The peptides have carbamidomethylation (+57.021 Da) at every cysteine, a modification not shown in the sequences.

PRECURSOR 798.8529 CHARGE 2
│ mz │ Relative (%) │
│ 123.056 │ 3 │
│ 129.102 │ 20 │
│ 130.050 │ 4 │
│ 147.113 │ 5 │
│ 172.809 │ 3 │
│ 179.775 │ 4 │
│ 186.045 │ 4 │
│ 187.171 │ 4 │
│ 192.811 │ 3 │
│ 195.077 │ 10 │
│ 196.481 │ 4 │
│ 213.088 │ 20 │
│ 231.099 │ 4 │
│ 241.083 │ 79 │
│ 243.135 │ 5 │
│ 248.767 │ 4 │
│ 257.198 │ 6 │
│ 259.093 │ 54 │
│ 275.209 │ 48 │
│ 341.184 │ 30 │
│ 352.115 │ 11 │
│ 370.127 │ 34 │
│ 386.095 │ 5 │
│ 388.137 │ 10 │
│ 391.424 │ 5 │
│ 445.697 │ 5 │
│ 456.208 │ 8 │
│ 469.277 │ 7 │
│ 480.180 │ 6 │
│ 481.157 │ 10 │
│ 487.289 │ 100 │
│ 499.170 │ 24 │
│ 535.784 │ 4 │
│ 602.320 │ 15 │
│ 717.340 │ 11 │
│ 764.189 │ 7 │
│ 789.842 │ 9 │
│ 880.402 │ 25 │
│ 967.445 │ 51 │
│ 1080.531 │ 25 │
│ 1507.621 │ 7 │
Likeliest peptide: EEEQ(deam)LSYDDPDKK - 0.99
Modifications: deamidation on Q4 | Error: +4.6 ppm | Matched intensity: 87% | Cleavages seen: 10 of 12 | Protein match: Intraflagellar transport protein 70B (IFT70B, Q8N4P2) | Position in protein: 527-539 | Observed mass: 1595.691 Da | Order taken from the database: P10-D11
Matched peaks: y1-H2O (129.102), y1 (147.113), internal DP (213.088), a2 (231.099), b2-H2O (241.083), internal Q(deam)L (243.135), y2-H2O (257.198), b2 (259.093), y2 (275.209), internal PDK (341.184), b3-H2O (370.127), b3 (388.137), internal DPDK (456.208), y4-H2O (469.277), internal SYDD (481.157), y4 (487.289), b4-H2O (499.170), y5 (602.320), y6 (717.340), p-H2O 2+ (789.842), y7 (880.402), y8 (967.445), y9 (1080.531)

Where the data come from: This sample is of Homo sapiens origin. The protease used was trypsin. Which fragmentation method? HCD.